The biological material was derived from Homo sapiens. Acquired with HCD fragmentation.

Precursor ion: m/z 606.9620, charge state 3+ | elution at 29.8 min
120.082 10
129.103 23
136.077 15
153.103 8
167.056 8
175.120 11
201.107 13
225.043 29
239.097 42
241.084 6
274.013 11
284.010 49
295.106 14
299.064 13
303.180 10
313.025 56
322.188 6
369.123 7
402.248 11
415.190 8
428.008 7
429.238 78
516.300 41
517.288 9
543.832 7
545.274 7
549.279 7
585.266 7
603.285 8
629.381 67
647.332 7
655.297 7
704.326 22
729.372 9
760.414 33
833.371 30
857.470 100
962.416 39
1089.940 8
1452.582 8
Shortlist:
1. KNGDTSTEEPMLNVQR, 99%
PTMs: none | Elemental formula: C73H123N23O29S | Precursor error: +3.5 ppm | Cleavages seen: 11 of 15
Interpreted peaks: y1 175.12; y2 303.18; y3 402.25; y4 516.30; y5 629.38; y6 760.41; y7 857.47; y7++ 429.24; b4 415.19; b6 603.29; b7 704.33; b8 833.37; b9 962.42; y9-H2O++ 549.28; b6-H2O 585.27